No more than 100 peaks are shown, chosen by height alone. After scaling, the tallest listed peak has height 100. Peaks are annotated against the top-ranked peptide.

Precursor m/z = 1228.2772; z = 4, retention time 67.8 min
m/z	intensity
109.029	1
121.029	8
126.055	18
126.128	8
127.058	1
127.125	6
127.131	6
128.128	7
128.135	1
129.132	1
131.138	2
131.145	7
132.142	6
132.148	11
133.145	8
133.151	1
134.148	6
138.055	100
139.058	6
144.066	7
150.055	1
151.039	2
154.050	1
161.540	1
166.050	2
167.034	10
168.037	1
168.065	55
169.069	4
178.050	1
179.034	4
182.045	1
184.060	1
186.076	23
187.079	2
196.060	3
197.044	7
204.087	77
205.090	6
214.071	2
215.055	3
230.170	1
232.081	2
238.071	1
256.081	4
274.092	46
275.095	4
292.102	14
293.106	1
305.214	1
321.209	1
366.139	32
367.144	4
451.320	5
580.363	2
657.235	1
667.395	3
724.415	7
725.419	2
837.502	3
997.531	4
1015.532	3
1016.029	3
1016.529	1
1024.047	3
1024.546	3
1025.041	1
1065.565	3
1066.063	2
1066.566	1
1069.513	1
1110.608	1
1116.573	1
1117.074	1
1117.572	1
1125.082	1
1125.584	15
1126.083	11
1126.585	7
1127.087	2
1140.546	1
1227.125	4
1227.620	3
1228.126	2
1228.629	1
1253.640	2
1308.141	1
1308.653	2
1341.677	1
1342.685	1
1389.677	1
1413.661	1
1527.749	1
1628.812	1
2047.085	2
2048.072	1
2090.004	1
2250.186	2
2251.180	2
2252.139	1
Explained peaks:
451.320  y1
580.363  y2
667.395  y3
724.415  y4
837.502  y5
997.531  y6
1110.608  y7
1341.677  y9
138.055  HexNAc fragment
144.066  HexNAc fragment
168.065  HexNAc-2H2O
186.076  HexNAc-H2O
204.087  HexNAc
274.092  NeuAc-H2O
292.102  NeuAc
366.139  HexHexNAc
657.235  HexHexNAcNeuAc
1024.047  Y0++
1125.584  Y1++
1308.141  Y3++
2047.085  Y0
305.214  cleaved tag
126.128  reporter
127.125  reporter
127.131  reporter
128.128  reporter
128.135  reporter
129.132  reporter
131.138  reporter
131.145  reporter
132.142  reporter
132.148  reporter
133.145  reporter
133.151  reporter
134.148  reporter
139.058  HexNAc fragment isotope
169.069  HexNAc-2H2O isotope
187.079  HexNAc-H2O isotope
205.090  HexNAc isotope
275.095  NeuAc-H2O isotope
293.106  NeuAc isotope
367.144  HexHexNAc isotope
725.419  y4 isotope
1024.546  Y0++ isotope
1025.041  Y0++ 2nd isotope
1126.083  Y1++ isotope
1126.585  Y1++ 2nd isotope
1127.087  Y1++ 3rd isotope
1308.653  Y3++ isotope
1342.685  y9 isotope
2048.072  Y0 isotope
Shortlist:
1. [TMTpro]-N[Glycan:HexNAc5Hex6NeuAc3]SSLC[Carbamidomethyl]ALC[Carbamidomethyl]IGSEK[TMTpro] at M+2 | 90%
Modified residues: a TMTpro tag on the N-terminus, an N-glycan of composition HexNAc5Hex6NeuAc3 on N1, carbamidomethylation on C5, carbamidomethylation on C8 and a TMTpro tag on K13; Theoretical neutral mass: 4907.0736 Da; Share of listed intensity explained: 82%; Source protein: Serotransferrin (TF, Q29443); Location: 514-526; Organism: Bos taurus; Observed mass: 4909.080 Da (M+2 peak); Stretches of unproven order: N1-L4, C5-A6

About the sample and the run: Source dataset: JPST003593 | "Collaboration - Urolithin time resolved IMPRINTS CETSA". Source organism: Homo sapiens. Sample conditions: strain: HEK293; material: cells; fraction: 8. Protease used: trypsin. Acquisition details: instrument Q Exactive, fragmentation HCD.